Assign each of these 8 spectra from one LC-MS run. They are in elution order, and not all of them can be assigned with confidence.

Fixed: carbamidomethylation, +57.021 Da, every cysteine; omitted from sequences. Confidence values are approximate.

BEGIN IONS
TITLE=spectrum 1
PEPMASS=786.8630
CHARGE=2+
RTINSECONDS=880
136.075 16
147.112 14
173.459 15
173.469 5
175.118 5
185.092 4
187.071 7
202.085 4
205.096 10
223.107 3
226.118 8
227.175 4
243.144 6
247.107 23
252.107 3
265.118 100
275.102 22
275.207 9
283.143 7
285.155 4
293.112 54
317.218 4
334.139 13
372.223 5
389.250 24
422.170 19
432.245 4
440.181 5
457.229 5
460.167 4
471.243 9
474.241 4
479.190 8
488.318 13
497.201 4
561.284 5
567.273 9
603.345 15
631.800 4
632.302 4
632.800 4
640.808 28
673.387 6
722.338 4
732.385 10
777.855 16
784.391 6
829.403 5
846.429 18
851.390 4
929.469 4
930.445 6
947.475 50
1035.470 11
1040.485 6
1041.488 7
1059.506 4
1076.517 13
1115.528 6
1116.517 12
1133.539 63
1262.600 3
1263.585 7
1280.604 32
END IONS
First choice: no reliable match

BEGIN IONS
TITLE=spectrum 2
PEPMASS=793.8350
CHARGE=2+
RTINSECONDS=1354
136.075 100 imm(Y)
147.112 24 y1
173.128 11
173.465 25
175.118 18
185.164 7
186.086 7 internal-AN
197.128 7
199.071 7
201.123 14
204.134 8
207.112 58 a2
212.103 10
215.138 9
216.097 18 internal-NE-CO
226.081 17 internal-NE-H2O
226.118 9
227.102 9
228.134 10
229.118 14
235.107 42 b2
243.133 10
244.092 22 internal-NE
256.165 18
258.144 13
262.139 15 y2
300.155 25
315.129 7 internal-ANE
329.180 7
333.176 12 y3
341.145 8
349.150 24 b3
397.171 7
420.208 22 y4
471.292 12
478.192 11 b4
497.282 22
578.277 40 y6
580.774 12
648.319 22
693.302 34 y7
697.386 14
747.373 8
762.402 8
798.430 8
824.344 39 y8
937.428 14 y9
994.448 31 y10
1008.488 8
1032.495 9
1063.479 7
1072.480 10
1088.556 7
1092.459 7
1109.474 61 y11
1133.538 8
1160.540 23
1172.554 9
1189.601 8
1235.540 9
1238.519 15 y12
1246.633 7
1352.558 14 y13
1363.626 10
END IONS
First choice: YANEN[+0.9840]GLMDGTSADK
Match probability: 0.99
Also possible: none found

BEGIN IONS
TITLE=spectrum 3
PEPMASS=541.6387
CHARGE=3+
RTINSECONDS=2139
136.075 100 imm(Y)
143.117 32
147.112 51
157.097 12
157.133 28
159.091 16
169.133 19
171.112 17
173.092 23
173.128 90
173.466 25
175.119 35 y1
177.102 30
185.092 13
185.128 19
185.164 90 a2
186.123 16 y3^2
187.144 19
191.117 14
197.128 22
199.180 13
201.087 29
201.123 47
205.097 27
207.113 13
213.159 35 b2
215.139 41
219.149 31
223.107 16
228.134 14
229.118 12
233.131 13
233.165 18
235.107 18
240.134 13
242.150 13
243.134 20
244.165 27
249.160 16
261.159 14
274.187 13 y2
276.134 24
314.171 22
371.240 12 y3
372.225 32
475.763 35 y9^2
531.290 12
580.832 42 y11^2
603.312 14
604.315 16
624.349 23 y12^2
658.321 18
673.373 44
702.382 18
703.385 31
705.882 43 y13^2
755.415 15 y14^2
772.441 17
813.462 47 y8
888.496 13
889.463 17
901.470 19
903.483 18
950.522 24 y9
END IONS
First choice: IVYSPLHGTGNIPVR
Match probability: 0.99
Also possible: none found

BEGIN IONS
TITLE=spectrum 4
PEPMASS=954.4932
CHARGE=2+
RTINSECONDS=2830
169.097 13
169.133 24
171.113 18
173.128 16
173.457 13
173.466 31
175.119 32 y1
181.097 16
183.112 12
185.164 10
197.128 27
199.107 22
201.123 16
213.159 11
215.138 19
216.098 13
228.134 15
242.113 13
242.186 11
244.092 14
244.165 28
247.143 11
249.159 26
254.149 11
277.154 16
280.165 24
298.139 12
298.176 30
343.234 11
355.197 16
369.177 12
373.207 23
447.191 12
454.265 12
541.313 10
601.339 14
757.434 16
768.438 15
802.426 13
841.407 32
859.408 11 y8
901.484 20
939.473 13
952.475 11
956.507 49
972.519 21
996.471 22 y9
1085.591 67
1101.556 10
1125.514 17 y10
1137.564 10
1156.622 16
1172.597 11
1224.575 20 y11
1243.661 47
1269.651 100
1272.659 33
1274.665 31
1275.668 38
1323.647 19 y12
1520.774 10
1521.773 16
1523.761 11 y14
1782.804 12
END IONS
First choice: LPTASIVVEHAAGEVCPR isolated at M+2
Match probability: 0.75
Also possible: none found

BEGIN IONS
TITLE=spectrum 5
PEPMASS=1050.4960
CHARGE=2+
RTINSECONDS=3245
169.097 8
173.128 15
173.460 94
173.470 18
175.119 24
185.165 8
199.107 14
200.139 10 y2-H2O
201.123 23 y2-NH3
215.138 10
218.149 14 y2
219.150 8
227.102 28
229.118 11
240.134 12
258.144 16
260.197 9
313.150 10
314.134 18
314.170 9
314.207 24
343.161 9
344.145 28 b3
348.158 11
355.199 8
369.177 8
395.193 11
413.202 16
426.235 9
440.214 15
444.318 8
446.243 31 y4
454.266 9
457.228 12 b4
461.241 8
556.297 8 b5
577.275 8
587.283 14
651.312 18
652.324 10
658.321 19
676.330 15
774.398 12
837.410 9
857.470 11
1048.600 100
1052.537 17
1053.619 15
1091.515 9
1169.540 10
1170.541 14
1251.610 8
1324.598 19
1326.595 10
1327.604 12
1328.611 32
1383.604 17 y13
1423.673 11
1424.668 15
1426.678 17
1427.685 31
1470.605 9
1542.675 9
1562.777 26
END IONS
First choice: DDIIVSAGSCTTSCLAPMAK isolated at M+3
Match probability: 0.90
Also possible: none found

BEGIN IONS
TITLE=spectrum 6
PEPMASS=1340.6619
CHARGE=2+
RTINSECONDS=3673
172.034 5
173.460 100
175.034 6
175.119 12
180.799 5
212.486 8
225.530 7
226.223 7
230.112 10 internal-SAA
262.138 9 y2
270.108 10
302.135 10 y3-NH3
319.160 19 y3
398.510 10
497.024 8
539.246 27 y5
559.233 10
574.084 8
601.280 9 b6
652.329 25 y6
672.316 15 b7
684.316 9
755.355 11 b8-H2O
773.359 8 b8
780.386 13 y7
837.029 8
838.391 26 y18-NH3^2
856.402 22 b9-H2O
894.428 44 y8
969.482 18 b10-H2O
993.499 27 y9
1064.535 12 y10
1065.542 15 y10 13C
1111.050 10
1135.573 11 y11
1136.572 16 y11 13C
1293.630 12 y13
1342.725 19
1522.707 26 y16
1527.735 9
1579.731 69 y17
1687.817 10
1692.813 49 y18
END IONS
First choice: ALAETDATTIIGGGDSAAAVNQLGYGDK isolated at M+1
Match probability: 0.99
Also possible: none found

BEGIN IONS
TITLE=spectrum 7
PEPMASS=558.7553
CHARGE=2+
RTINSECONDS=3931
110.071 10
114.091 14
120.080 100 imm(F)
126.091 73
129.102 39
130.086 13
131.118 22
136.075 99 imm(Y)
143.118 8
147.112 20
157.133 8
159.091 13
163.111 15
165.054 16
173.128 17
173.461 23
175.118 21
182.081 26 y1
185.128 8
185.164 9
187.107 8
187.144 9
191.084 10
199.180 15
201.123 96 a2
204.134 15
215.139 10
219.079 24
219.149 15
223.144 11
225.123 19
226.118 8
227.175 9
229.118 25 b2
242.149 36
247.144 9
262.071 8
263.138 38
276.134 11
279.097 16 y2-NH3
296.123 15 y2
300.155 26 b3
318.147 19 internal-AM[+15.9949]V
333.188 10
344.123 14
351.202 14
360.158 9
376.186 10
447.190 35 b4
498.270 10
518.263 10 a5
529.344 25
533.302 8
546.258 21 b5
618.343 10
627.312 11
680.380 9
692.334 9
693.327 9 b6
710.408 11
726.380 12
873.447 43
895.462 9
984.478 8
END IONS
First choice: DIAM[+15.9949]VFQNY
Match probability: 0.99
Also possible: none found

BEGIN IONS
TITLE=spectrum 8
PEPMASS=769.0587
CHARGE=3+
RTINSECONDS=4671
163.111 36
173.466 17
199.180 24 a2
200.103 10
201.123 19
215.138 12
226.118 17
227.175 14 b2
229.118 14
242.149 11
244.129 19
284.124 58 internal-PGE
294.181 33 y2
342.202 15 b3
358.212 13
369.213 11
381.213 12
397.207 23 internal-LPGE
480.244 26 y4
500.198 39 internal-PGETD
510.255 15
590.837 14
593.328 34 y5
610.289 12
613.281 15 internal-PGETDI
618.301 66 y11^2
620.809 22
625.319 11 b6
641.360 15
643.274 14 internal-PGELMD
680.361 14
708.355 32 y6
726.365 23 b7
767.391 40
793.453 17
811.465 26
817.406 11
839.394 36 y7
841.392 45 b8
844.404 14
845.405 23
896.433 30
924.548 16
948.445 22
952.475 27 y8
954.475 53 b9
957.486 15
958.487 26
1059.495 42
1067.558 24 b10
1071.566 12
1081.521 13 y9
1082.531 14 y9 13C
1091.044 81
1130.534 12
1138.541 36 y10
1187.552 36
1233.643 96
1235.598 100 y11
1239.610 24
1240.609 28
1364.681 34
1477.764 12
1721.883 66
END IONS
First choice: ILDPGETDILPGELMDIGEFK isolated at M+3
Match probability: 0.99
Also possible: none found

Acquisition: Mouse cecal microbial communities were incubated anaerobically in diluted medium with inulin, either unlabeled or uniformly 13C-labeled, to trace substrate assimilation into proteins by proteomic stable isotope probing. Samples were taken over a 24-hour time course (0–24 h) with biological replicates and analysed by label-free metaproteomics. Cecal microbial cells incubated anaerobically at 37 °C in 10-fold diluted Gifu medium with 4 g/l inulin or U-13C-inulin; proteins trypsin-digested; label-free DDA LC-MS/MS on Orbitrap Fusion. For digestion, trypsin was used. MS/MS on Orbitrap Fusion, fragmentation by HCD.